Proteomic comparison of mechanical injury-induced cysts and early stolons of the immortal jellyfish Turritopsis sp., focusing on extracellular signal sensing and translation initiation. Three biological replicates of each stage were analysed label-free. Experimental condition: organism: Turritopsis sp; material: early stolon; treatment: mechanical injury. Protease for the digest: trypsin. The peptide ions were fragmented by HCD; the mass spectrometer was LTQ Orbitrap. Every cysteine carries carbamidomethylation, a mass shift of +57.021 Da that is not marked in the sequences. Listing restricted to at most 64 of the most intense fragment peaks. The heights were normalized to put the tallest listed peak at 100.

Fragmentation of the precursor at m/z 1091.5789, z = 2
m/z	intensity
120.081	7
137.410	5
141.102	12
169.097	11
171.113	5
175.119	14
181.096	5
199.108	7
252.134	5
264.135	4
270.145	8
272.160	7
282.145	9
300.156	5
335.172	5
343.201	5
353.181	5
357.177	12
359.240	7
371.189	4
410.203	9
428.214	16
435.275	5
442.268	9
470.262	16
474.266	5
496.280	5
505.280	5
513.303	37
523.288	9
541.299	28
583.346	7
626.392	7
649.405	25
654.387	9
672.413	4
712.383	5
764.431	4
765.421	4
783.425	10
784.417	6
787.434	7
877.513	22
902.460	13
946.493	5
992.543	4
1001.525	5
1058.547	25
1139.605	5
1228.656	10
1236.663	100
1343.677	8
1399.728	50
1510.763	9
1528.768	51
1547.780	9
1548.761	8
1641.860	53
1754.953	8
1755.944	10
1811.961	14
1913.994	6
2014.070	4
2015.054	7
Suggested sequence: APTTGIIEYPFDLDTIIFR (99%)
PTMs: none | Calculated monoisotopic mass: 2181.1358 Da | Precursor mass error: +3.4 ppm | Intensity explained: 80% | Cleavages seen: 15 of 18 | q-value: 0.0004 | Measured neutral mass: 2181.143 Da
What each peak is: {"immonium F": 120.081, "a2": 141.102, "b2": 169.097, "internal GI": 171.113, "y1": 175.119, "internal PT-H2O": 181.096, "internal PT": 199.108, "b3-H2O": 252.134, "b3": 270.145, "internal TGI": 272.160, "internal PTT-H2O": 282.145, "internal PTT": 300.156, "a4": 343.201, "b4-H2O": 353.181, "internal PTTG": 357.177, "b4": 371.189, "b5-H2O": 410.203, "b5": 428.214, "y3": 435.275, "internal PTTGI": 470.262, "a6": 513.303, "b6-H2O": 523.288, "b6": 541.299, "internal PTTGII": 583.346, "a7": 626.392, "y5": 649.405, "b7": 654.387, "y6": 764.431, "b8-H2O": 765.421, "b8": 783.425, "y7": 877.513, "b9": 946.493, "y8": 992.543, "y9": 1139.605, "y10": 1236.663, "y11": 1399.728, "y12-H2O": 1510.763, "y12": 1528.768, "y13": 1641.860, "y14": 1754.953, "y14 isotope": 1755.944, "y15": 1811.961, "y17": 2014.070}